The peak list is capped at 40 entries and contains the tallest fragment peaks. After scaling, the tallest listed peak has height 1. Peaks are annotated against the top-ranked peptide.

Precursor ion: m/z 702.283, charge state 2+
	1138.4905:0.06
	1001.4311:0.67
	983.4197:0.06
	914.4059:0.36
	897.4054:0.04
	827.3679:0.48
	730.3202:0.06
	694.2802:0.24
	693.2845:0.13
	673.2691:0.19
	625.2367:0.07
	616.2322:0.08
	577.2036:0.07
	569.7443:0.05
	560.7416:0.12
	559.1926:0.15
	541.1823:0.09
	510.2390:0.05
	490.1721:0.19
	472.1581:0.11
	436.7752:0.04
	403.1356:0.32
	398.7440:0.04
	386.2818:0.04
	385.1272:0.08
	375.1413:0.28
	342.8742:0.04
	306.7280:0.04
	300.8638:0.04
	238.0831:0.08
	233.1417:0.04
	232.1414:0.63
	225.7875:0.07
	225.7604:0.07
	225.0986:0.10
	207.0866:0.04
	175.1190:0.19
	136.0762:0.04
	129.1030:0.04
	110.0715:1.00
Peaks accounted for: 175.1190 y1 +R, 232.1414 y2 +G, 510.2390 y4 +YD, 730.3202 y6 +GY, 827.3679 y7 +P, 914.4059 y8 +S, 1001.4311 y9 +S, 1138.4905 y10 +H, 569.7443 y10++, 403.1356 b3 +E[Cation:Na]NH, 490.1721 b4 +S, 577.2036 b5 +S, 983.4197 y9-H2O, 560.7416 y10-H2O++, 385.1272 b3-H2O, 472.1581 b4-H2O, 559.1926 b5-H2O, 238.0831 a2, 375.1413 a3, 693.2845 precursor-H2O++, 207.0866 internal-HS-H2O, 225.0986 internal-HS, 110.0715 immonium H, 136.0762 immonium Y
Match: ENHSSPGYYDGR plus a sodium ion in place of a proton (+21.982 Da), site not determined
Certainty: 0.55
Alternative assignments: EHNSSPGYYDGR with a sodium ion in place of a proton (+21.982 Da) (unlocalised) (confidence 0.20)
The order of two neighbouring residues is in doubt.
Precursor neutral mass: 1402.551 Da

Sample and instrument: This one is from Triticum aestivum. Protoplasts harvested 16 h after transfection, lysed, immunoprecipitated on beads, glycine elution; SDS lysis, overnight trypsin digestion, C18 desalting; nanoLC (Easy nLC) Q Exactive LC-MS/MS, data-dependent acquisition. Sample details: material: protoplasts; genotype: transient expression of TaSGT1-GFP; treatment: bait TaSGT1-GFP; time: 16 h after transfection; extract: immunoprecipitation eluate. Proteins were cut into peptides with trypsin. MS/MS fragmentation: HCD.